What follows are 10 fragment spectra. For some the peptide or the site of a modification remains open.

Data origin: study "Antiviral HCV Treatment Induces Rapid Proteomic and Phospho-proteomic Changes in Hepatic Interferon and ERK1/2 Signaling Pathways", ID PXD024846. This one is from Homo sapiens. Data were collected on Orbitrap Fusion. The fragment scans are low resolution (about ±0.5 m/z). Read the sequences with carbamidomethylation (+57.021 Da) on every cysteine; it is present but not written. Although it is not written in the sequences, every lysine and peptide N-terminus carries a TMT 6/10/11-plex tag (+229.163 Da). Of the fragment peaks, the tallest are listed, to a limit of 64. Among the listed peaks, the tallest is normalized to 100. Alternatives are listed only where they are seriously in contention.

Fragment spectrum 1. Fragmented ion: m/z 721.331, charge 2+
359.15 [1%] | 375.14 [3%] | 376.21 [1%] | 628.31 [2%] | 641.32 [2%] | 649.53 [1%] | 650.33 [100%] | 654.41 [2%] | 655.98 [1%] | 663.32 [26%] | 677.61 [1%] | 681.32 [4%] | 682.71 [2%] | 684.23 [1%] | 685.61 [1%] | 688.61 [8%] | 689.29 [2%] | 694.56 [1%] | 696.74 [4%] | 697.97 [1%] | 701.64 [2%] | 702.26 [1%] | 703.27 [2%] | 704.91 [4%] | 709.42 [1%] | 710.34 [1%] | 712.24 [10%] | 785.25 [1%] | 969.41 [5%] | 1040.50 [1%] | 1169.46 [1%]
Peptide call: no peptide assigned

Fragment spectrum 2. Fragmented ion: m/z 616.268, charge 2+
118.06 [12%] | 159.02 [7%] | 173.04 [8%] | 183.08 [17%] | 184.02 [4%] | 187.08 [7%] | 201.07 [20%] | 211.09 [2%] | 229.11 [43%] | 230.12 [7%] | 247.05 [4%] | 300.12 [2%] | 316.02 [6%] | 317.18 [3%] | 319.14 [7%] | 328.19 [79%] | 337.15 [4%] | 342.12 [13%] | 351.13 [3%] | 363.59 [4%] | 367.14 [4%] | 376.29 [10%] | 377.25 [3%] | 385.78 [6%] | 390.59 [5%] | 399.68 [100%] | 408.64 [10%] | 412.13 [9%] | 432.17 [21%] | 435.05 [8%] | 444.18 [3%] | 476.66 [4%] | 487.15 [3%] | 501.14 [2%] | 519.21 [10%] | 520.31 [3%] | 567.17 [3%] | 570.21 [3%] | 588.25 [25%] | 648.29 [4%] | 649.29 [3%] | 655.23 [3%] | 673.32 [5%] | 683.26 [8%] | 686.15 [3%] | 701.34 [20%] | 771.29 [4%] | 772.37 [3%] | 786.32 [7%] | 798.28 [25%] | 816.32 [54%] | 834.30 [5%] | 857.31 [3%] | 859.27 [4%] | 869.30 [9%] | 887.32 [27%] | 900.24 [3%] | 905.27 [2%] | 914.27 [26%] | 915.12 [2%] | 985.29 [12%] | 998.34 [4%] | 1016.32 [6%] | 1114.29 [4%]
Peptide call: SDSS[+79.9663]LDAEV
Confidence: secure, 98%
Protein's organism: Homo sapiens
Ions assigned:
b6-H3PO4: 816.32
y2-H2O: 229.11
b7-H3PO4: 887.32
b6: 914.27
b4-H3PO4: 588.25
b2: 432.17
b5-H3PO4: 701.34
b7: 985.29
y1: 118.06
b3: 519.21
b8-H3PO4: 1016.32
y2: 247.05
a5: 771.29
b8: 1114.29
b3 iso1: 520.31
b1: 317.18
b4: 686.15
y3-H2O: 300.12
b3-H2O: 501.14
b6 iso1: 915.12

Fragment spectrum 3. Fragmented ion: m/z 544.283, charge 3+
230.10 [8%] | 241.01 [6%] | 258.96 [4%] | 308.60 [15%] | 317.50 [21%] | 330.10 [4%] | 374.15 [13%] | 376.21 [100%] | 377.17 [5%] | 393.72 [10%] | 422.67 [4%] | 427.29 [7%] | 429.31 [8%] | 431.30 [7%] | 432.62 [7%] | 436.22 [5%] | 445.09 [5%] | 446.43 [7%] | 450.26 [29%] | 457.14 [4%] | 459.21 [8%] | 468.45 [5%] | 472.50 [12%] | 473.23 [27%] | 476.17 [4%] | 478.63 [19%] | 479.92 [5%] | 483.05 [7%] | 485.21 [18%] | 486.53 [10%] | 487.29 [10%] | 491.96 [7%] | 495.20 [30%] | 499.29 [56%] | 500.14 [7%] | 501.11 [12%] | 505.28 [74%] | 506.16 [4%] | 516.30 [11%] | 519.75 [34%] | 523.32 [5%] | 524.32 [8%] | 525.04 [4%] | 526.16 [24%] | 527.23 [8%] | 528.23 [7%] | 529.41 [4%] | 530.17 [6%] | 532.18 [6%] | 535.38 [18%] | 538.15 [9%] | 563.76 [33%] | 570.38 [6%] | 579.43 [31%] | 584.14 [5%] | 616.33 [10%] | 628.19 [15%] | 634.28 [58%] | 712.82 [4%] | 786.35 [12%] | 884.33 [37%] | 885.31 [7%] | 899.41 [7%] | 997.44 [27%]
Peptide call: LASTS[+79.9663]DIEEK
Confidence: uncertain, 40%
Other candidates: LAST[+79.9663]SDIEEK (outside chance, 35%); LAS[+79.9663]TSDIEEK (outside chance, 25%)
Protein's organism: Homo sapiens
Ions assigned (best match):
y1: 376.21
y2: 505.28
y3: 634.28
b7^2: 499.29
b6: 884.33
b8^2: 563.76
b9-H3PO4^2: 579.43
b7-H3PO4^2: 450.26
a3: 473.23
b7: 997.44
b9^2: 628.19
y4^2: 374.15
b6-H3PO4: 786.35
y3-H2O: 616.33
b6-H3PO4^2: 393.72
b6 iso1: 885.31
b7-H3PO4: 899.41
y1 iso1: 377.17

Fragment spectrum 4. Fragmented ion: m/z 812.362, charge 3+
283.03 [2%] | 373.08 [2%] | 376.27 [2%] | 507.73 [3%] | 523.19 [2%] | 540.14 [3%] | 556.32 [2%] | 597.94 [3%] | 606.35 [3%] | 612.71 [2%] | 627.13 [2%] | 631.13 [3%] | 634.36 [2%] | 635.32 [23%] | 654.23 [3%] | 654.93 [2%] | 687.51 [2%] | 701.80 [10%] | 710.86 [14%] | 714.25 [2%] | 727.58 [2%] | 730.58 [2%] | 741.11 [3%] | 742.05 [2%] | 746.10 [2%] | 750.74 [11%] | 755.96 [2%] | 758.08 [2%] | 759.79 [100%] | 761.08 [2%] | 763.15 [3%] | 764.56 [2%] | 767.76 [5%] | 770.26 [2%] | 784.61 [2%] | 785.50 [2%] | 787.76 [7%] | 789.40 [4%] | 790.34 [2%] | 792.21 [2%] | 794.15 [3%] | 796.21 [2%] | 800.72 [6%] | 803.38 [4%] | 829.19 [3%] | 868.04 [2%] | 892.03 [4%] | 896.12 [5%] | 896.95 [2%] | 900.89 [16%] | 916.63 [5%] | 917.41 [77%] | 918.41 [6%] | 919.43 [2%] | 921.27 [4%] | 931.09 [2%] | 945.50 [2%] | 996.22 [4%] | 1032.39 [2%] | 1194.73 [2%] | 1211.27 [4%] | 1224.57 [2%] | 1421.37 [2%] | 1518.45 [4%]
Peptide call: EYIPGQPPLSQS[+79.9663]SDSS[+79.9663]PTR
Confidence: uncertain, 45%
Other candidates: EYIPGQPPLS[+79.9663]QSSDSS[+79.9663]PTR (outside chance, 20%); EYIPGQPPLSQSS[+79.9663]DSS[+79.9663]PTR (outside chance, 20%)
Protein's organism: Homo sapiens
Ions assigned (best match):
y13^2: 759.79
b6: 917.41
b3: 635.32
y16^2: 900.89
y13-H3PO4^2: 710.86
y13-H2O^2: 750.74
b6 iso1: 918.41
y10: 1211.27
y8: 996.22
y13: 1518.45
b5: 789.40
y15-H3PO4^2: 803.38
y10^2: 606.35
y7: 829.19
y4: 540.14
b5 iso1: 790.34
b9^2: 612.71
y5: 627.13
b4-H2O: 714.25
b9: 1224.57
y4-NH3: 523.19
y12: 1421.37

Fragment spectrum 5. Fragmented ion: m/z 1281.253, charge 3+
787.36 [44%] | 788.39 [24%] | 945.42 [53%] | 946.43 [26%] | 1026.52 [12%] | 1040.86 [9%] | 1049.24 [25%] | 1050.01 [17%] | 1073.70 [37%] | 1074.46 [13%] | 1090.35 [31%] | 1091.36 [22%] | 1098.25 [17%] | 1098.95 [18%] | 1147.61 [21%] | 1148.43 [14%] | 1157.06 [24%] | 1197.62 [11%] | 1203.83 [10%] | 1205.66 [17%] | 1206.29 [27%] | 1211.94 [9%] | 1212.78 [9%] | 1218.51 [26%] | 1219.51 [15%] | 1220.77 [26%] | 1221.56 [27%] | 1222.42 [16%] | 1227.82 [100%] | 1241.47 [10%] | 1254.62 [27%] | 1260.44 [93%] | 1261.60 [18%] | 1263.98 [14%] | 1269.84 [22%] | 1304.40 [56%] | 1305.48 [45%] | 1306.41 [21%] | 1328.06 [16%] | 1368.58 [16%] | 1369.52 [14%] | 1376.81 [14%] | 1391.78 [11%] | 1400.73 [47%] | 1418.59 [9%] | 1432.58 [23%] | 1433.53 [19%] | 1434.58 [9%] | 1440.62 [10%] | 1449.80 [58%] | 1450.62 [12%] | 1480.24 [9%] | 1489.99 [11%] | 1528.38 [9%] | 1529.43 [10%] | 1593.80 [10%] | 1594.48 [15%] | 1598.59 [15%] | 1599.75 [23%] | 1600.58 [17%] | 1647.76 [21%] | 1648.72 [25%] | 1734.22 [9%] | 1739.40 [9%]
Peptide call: REESPM[+15.9949]DVDQPS[+79.9663]PSAQDTQSIASDGTPQGEK
Confidence: probable, 85%
Other candidates: REESPM[+15.9949]DVDQPSPS[+79.9663]AQDTQSIASDGTPQGEK (outside chance, 10%)
Protein's organism: Homo sapiens
Ions assigned (best match):
b9: 1304.40
y7: 945.42
b9 iso1: 1305.48
y5: 787.36
y19^2: 1073.70
b7: 1090.35
y7 iso1: 946.43
y10: 1218.51
y14 iso1: 1648.72
y20^2: 1157.06
y5 iso1: 788.39
y28^2: 1599.75
b10: 1432.58
b7 iso1: 1091.36
y22^2: 1269.84
y14: 1647.76
y9: 1147.61
b10 iso1: 1433.53
y21^2: 1205.66
y10 iso1: 1219.51
b12-H3PO4: 1598.59
y24^2: 1376.81
b23^2: 1391.78
b16^2: 1040.86
y12: 1418.59

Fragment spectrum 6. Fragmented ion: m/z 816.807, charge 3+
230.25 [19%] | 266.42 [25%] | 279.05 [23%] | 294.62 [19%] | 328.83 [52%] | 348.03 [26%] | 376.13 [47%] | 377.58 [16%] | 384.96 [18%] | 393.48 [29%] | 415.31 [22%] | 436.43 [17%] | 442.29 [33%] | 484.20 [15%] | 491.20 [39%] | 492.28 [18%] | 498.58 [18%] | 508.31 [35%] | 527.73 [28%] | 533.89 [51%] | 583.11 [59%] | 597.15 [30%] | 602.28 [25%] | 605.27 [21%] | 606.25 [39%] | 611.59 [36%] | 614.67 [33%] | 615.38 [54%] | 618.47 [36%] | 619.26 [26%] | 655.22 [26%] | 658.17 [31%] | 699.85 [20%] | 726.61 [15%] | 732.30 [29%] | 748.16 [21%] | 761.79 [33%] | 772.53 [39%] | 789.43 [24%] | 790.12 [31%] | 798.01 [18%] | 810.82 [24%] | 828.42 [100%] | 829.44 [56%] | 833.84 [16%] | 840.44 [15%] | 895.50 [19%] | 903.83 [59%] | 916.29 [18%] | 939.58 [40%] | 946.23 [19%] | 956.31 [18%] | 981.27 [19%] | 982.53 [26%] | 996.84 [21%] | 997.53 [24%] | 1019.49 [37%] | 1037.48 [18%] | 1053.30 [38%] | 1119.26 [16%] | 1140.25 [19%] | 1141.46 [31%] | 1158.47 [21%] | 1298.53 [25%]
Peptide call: KS[+79.9663]LNLVDSPQPLLEK
Confidence: secure, 99%
Protein's organism: Homo sapiens
Ions assigned:
y5: 828.42
y5 iso1: 829.44
b2-H3PO4^2: 328.83
y1: 376.13
b4^2: 491.20
b7-H3PO4^2: 606.25
y7: 1053.30
y3: 618.47
b10-H3PO4^2: 761.79
b4-H3PO4^2: 442.29
b6^2: 597.15
y7^2: 527.73
b7^2: 655.22
b4: 981.27
b14^2: 1037.48
y6: 956.31
b12^2: 916.29
b2^2: 377.58

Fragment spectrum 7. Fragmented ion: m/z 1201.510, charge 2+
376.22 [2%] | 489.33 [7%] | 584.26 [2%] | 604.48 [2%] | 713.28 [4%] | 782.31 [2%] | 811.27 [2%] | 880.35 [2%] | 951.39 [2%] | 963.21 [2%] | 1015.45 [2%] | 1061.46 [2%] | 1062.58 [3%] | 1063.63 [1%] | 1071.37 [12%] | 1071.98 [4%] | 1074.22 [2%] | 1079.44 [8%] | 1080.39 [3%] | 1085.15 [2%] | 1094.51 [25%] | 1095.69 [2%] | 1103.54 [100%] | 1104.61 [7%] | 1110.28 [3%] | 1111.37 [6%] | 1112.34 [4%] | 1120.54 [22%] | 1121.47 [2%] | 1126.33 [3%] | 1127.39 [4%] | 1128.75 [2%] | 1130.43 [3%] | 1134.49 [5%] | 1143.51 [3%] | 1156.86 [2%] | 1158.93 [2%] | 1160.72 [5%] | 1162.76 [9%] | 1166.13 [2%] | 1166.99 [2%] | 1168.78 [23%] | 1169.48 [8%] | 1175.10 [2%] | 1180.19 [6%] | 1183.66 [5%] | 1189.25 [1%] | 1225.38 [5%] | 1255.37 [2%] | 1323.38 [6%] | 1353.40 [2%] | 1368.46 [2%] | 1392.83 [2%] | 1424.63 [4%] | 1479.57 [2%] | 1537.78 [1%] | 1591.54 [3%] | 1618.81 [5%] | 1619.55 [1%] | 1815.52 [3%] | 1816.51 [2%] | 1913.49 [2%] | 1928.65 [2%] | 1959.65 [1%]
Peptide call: unassigned

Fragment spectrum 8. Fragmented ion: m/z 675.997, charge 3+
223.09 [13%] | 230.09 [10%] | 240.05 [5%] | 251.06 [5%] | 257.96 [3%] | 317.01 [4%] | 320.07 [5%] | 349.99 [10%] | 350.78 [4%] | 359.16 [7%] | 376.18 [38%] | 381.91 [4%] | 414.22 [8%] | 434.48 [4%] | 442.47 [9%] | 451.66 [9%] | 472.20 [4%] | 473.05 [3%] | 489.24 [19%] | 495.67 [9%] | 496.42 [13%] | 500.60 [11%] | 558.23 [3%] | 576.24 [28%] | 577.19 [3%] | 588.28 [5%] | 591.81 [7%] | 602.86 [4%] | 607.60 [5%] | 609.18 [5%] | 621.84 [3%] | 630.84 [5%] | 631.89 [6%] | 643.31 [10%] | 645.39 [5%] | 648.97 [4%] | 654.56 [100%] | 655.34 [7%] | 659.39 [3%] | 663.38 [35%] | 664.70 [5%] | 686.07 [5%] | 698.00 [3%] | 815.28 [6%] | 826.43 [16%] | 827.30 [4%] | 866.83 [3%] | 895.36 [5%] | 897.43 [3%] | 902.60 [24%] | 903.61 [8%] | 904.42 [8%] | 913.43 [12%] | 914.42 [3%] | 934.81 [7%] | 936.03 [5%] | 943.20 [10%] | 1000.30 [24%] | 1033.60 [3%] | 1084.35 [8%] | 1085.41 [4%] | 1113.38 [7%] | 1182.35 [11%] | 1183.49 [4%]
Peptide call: SS[+79.9663]SDEQGLSYSSLK
Confidence: uncertain, 45%
Other candidates: SSS[+79.9663]DEQGLSYSSLK (uncertain, 40%); S[+79.9663]SSDEQGLSYSSLK (outside chance, 15%)
Protein's organism: Homo sapiens
Ions assigned (best match):
y1: 376.18
y4: 663.38
y3: 576.24
b7: 1000.30
y2: 489.24
y5: 826.43
y6: 913.43
b9-H2O: 1182.35
b7^2: 500.60
precursor-H3PO4^3: 643.31
b6: 943.20
b7-H3PO4^2: 451.66
b8: 1113.38
b5: 815.28
y6-H2O: 895.36
b4-H3PO4: 588.28
b4: 686.07
y4-H2O: 645.39
b1: 317.01
b9-H2O iso1: 1183.49
y5 iso1: 827.30
y3-H2O: 558.23
y3 iso1: 577.19
y6 iso1: 914.42

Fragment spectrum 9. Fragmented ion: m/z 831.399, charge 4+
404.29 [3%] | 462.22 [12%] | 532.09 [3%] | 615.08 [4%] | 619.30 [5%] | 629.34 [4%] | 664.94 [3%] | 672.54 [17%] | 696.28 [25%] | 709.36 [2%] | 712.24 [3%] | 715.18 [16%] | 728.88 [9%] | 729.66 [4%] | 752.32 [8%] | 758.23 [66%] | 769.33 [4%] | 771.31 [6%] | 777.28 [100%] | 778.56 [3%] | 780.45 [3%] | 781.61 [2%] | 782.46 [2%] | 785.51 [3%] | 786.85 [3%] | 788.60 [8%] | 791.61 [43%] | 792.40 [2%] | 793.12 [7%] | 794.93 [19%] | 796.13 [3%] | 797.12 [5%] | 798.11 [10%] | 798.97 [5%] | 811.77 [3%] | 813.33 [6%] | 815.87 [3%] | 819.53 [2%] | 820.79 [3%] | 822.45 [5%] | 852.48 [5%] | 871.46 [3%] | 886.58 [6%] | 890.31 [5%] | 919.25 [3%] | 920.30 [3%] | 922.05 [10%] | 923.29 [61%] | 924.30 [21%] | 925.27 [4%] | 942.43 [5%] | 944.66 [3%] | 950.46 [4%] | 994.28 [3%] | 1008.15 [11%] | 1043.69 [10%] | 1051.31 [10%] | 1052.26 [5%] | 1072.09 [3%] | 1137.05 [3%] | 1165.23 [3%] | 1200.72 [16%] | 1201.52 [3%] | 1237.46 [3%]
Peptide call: AQVLATIHGHAGAFPAAGDAGEGAPGGGSS[+79.9663]PER
Confidence: favoured, 80%
Other candidates: AQVLATIHGHAGAFPAAGDAGEGAPGGGS[+79.9663]SPER (outside chance, 20%)
Protein's organism: Homo sapiens
Ions assigned (best match):
b23^3: 777.28
b22^3: 758.23
y9: 923.29
b20^3: 696.28
y9 iso1: 924.30
b19^3: 672.54
b24^2: 1200.72
b21^3: 715.18
y9^2: 462.22
b19^2 or y32^3: 1008.15
b20^2: 1043.69
b17^2: 922.05
y11: 1051.31
b13^2: 728.88
b16^2: 886.58
b6: 813.33
y11 iso1: 1052.26
y7: 769.33
b18^2: 950.46
y13: 1237.46
y10: 994.28
b23^2: 1165.23
b21^2: 1072.09

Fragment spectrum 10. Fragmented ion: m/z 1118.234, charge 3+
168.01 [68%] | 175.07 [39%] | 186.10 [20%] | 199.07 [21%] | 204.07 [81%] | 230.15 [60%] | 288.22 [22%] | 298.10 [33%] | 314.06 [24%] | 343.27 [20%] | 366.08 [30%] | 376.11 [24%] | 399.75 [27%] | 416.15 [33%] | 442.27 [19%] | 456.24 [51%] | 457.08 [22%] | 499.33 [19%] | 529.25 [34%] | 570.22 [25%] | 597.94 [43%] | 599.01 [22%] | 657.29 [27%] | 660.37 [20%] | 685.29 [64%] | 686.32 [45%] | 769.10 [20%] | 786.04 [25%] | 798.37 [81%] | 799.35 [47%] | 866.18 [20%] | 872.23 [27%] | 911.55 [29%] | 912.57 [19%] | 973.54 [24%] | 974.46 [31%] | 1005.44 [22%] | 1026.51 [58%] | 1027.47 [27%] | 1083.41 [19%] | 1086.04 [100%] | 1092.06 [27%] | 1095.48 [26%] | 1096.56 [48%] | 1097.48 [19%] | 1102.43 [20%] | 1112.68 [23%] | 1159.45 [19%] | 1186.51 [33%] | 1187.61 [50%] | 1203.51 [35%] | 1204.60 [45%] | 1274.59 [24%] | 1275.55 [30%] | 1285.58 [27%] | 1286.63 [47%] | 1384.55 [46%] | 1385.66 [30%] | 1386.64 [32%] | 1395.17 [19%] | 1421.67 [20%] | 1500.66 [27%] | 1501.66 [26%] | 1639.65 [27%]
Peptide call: LGVADIIDCVVLTSS[+79.9663]PEATETSQQLQLR
Confidence: favoured, 70%
Other candidates: LGVADIIDCVVLTS[+79.9663]SPEATETSQQLQLR (outside chance, 20%); LGVADIIDCVVLT[+79.9663]SSPEATETSQQLQLR (outside chance, 10%)
Protein's organism: Homo sapiens
Ions assigned (best match):
precursor-H3PO4^3: 1086.04
b6: 798.37
b5: 685.29
b8: 1026.51
b6 iso1: 799.35
b11: 1384.55
y1: 175.07
y10: 1203.51
y4: 529.25
y3: 416.15
b9: 1186.51
b22-H2O^2: 1275.55
b11 iso1: 1385.66
b7: 911.55
b8 iso1: 1027.47
b10: 1285.58
y5: 657.29
b6^2: 399.75
y13: 1500.66
y13 iso1: 1501.66
b4: 570.22
y8: 973.54
y11: 1274.59
y2: 288.22
y9: 1102.43
b1 or b5^2: 343.27
b7 iso1: 912.57
b3: 499.33